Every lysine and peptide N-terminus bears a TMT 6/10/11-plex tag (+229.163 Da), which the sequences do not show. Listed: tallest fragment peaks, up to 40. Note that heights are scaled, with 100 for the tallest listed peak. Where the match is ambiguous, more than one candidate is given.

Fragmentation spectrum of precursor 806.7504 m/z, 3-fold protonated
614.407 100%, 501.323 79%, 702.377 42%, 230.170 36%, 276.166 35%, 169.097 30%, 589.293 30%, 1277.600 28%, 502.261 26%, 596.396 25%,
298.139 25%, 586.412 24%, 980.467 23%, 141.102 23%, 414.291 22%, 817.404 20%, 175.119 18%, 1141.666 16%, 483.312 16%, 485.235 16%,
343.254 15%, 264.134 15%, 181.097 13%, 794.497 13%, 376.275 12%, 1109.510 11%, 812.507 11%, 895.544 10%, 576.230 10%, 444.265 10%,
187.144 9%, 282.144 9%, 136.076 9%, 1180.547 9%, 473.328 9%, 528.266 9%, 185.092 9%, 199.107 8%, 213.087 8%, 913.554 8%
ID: LASLPTTLDPAEYDISPETR
P(correct): 0.99
Modified residues: only the fixed ones
Chemical formula: C104[13C]4H173N24[15N]O37
Monoisotopic mass: 2417.2529 Da
Mass error: -9.7 ppm
Share of listed intensity explained: 93%
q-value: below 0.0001
Precursor neutral mass: 2417.229 Da
Stretches of unproven order: P5-T6, L8-D9, P17-E18
Ion assignments: immonium Y (136.076), int. PA-CO (141.102), int. PA (169.097), y1 (175.119), int. PT-H2O (181.097), int. SP (185.092), int. PT (199.107), int. DP (213.087), intact tag (230.170), y2 (276.166), int. PAE (298.139), b1 (343.254), b2 (414.291), a3 (473.328), b3-H2O (483.312), y4-NH3 (485.235), b3 (501.323), y4 (502.261), int. PTTLD (528.266), int. PAEYD (576.230), a4 (586.412), y5 (589.293), b4-H2O (596.396), b4 (614.407), y6 (702.377), b6-H2O (794.497), b6 (812.507), y7 (817.404), b7-H2O (895.544), b7 (913.554), y8 (980.467), y9 (1109.510), b9 (1141.666), y10 (1180.547), y11 (1277.600)

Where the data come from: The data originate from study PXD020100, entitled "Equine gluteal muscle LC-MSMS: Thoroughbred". The biological material was derived from Equus caballus. Experimental condition: strain: Thoroughbred; material: gluteus medius muscle; mixed groups: 5 RER-susceptible and 5 control horses in one TMT11 multiplex. The digest was prepared with trypsin. Spectra from Q Exactive HF.